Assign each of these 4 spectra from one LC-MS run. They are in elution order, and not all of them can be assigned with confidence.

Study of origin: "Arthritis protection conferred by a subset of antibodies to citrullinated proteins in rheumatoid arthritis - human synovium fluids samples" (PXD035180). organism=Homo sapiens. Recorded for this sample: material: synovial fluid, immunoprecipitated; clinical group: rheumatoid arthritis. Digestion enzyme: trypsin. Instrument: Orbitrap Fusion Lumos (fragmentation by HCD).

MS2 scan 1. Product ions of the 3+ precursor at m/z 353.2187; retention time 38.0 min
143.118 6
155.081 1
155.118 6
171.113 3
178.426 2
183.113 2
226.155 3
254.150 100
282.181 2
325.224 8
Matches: none found

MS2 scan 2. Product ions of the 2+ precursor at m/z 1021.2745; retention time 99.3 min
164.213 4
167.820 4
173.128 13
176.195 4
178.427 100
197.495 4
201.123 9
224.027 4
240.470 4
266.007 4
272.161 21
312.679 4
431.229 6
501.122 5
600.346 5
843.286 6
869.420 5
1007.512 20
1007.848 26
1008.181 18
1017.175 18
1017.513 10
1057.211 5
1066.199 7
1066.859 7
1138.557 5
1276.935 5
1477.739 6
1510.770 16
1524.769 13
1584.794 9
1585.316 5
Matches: no peptide assigned

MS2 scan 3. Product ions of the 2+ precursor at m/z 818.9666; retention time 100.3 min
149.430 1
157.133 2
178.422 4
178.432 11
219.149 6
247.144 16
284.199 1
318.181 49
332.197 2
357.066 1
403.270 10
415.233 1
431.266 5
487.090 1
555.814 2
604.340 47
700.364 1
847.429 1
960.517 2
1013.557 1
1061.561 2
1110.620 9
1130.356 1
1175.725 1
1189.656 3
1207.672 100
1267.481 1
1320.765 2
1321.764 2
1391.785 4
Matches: none found

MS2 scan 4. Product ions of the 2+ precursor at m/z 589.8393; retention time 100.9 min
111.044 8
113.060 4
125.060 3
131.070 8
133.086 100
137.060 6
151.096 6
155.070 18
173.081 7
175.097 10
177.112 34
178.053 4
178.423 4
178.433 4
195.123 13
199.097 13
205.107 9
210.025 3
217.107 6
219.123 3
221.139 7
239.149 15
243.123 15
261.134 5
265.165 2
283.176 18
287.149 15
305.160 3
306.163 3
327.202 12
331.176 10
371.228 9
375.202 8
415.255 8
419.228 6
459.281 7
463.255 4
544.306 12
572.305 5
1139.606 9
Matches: none found